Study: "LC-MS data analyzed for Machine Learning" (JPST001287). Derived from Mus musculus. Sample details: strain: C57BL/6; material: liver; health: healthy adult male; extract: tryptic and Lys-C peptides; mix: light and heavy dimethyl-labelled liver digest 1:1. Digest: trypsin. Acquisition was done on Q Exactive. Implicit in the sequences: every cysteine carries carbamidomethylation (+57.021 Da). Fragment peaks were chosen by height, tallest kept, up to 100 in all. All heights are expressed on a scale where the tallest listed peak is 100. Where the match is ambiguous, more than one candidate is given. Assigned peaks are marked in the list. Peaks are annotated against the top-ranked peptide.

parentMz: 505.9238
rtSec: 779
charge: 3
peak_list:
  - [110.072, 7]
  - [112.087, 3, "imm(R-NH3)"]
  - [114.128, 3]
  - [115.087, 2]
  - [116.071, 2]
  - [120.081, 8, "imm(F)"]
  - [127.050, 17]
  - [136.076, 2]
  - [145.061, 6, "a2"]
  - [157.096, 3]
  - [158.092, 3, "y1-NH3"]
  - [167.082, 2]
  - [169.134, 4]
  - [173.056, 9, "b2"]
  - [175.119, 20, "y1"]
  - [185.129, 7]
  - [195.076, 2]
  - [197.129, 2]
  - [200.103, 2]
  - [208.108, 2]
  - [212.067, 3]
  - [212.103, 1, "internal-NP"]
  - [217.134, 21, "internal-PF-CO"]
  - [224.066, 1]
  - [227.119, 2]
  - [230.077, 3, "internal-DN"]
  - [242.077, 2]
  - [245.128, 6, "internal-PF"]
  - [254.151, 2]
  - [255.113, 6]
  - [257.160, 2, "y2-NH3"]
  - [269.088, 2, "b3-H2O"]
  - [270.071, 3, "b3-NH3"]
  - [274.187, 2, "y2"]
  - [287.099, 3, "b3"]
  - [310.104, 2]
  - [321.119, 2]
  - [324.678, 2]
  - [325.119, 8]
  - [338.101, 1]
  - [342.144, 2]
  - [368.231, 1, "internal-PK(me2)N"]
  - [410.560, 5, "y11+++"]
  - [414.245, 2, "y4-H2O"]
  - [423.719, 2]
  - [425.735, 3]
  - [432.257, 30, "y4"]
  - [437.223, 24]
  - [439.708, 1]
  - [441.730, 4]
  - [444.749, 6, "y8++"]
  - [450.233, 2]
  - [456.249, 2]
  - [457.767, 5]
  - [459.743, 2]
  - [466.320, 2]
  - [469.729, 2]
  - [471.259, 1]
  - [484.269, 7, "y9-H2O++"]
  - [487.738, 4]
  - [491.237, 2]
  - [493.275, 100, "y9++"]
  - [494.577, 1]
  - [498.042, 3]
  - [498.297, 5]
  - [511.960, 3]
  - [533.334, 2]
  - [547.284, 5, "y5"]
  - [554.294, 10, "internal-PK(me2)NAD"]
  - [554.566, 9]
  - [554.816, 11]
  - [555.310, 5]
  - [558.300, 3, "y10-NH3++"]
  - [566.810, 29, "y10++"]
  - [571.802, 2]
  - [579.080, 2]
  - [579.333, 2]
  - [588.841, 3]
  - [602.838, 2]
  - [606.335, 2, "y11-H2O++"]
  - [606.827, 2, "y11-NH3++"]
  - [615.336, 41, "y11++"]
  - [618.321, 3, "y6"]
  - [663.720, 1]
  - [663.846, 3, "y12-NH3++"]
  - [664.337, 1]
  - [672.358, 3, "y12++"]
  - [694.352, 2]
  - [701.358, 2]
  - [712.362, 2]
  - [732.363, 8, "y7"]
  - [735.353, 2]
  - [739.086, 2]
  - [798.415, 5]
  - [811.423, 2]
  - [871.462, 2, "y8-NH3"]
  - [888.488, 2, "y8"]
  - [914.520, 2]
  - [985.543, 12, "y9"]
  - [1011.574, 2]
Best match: GDNPFPK(me2)NADGTVR (90%)
Mods: dimethylation on K7 | Elemental formula: C65H102N20O22 | Calculated mass: 1514.7478 Da | Bonds covered: 11 of 13 | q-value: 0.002 | Protein: Aldo-keto reductase family 1 member A1 (Akr1a1, Q9JII6) | Protein positions: 121-134 | Precursor neutral mass: 1514.750 Da | Order taken from the database: G1-D2, G11-T12